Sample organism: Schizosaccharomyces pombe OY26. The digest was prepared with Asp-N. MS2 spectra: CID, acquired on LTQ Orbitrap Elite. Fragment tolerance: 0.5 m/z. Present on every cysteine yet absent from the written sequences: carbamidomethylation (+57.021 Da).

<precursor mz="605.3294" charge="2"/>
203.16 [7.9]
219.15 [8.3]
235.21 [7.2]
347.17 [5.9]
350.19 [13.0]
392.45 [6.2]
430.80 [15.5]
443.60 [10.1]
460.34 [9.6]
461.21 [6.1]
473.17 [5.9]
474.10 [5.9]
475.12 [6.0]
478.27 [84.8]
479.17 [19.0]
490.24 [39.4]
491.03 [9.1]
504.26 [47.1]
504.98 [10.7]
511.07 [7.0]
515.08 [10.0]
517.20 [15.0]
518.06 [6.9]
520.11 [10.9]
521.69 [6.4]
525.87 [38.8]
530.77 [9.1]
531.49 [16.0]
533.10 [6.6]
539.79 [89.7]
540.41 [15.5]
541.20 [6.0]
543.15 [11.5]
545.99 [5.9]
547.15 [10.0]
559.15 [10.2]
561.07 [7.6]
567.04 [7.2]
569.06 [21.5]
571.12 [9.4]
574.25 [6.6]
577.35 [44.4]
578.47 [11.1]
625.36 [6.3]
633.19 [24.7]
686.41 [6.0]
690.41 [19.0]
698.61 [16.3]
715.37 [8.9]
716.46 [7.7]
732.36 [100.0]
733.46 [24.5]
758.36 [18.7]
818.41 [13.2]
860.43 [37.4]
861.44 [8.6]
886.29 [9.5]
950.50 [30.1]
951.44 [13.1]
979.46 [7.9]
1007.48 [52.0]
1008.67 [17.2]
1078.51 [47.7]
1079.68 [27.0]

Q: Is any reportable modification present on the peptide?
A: No, none.

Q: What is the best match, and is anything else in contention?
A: DFEQLVKFAL
Reliability: 0.99

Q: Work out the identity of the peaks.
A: {"y2": 203.16, "y3": 350.19, "y4": 478.27, "y5": 577.35, "y6": 690.41, "y7": 818.41, "b4": 520.11, "b5": 633.19, "b6": 732.36, "b7": 860.43, "b7 2+": 430.80, "b8": 1007.48, "b8 2+": 504.26, "b9": 1078.51, "b9 2+": 539.79, "y4-H2O": 460.34, "b6-NH3": 715.37, "a2": 235.21, "a8": 979.46, "y4 isotope": 479.17, "y5 isotope": 578.47, "b6 isotope": 733.46, "b7 isotope": 861.44, "b8 isotope": 1008.67, "b9 isotope": 1079.68}

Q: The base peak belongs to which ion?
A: m/z 732.36 is assigned as b6, that is, the first 6 residues (DFEQLV), charge 1+.

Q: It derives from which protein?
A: Bifunctional purine biosynthetic protein ADE1 (ade1, P20772), residues 58 to 67.